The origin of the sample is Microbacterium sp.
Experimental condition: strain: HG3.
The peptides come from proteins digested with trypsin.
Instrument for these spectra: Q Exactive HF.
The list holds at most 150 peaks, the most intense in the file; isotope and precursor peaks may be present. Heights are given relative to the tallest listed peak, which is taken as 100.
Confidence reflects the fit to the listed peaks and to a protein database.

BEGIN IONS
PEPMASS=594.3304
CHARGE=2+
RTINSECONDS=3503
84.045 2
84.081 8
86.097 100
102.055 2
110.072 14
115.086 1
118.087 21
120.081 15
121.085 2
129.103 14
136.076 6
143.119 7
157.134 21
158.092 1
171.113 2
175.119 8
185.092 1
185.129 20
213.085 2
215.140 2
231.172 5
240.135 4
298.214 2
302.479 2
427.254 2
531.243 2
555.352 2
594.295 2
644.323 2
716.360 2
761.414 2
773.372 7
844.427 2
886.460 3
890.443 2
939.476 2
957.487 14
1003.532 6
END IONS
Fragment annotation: imm. E-H2O 84.05, imm. K-NH3 84.08, imm. L/I 86.10, imm. E 102.06, y1 118.09, GL-CO internal 143.12, a2 157.13, GL internal 171.11, b2 185.13, y2 231.17, b3 298.21, b4 427.25, b5 555.35, y7 761.41, y8 890.44, b9-H2O 939.48, b9 957.49, y9 1003.53
Top hit: LALEKDTEGLV, 99%
Mods: none
Calculated monoisotopic mass: 1186.6445 Da
Error: +1.5 ppm
Cleavages seen: 6 of 10
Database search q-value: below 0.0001
Precursor neutral mass: 1186.646 Da